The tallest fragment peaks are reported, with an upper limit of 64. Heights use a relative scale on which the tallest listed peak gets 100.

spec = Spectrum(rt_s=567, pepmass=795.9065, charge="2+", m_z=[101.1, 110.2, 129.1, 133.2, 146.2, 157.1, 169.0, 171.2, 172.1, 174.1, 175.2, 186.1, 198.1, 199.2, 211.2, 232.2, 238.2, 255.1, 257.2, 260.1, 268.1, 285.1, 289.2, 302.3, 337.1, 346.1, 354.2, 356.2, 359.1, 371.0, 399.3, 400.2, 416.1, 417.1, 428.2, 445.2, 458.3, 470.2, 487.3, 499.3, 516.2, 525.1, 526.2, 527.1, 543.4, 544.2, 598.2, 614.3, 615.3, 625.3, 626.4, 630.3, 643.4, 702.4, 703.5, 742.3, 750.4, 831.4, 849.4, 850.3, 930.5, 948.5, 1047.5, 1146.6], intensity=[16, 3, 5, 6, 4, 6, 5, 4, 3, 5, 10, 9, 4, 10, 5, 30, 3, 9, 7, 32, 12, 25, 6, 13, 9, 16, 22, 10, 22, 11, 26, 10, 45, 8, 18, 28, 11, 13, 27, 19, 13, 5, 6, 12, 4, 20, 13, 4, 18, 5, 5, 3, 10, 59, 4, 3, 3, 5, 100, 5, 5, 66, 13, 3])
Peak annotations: 175.2 (y1 +R); 232.2 (y2 +G); 416.1 (y4 +PS); 487.3 (y5 +A); 615.3 (y6 +Q); 702.4 (y7 +S); 849.4 (y8 +F); 948.5 (y9 +V); 1047.5 (y10 +V); 1146.6 (y11 +V); 285.1 (b3 +VGQ); 445.2 (b4 +C(+57.02)); 544.2 (b5 +V); 643.4 (b6 +V); 742.3 (b7 +V); 470.2 (y5-NH3); 598.2 (y6-NH3); 831.4 (y8-H2O); 930.5 (y9-H2O); 268.1 (b3-NH3); 428.2 (b4-NH3); 526.2 (b5-H2O); 527.1 (b5-NH3); 625.3 (b6-H2O); 626.4 (b6-NH3); 129.1 (a2); 257.2 (a3); 516.2 (a5); 417.1 (y4 13C); 703.5 (y7 13C); 850.3 (y8 13C)
Ranked matches:
* VGQC(+57.02)VVVFSQAPSGR - confident
PTMs: carbamidomethylation on C4
Elemental formula: C68H111N21O21S
Calculated monoisotopic mass: 1589.7984 Da
Mass error: +0.0 ppm
Cleavages seen: 11 of 14
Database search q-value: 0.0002
Neutral mass: 1589.798 Da
Order not fixed by the main ion series: V1-Q3, P12-S13

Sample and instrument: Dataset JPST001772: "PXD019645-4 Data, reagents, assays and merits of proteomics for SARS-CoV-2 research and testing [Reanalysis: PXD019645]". Proteins were digested with trypsin. MS/MS acquired on Orbitrap Fusion Lumos. Fragments were measured at unit resolution, so match them within 0.5 m/z.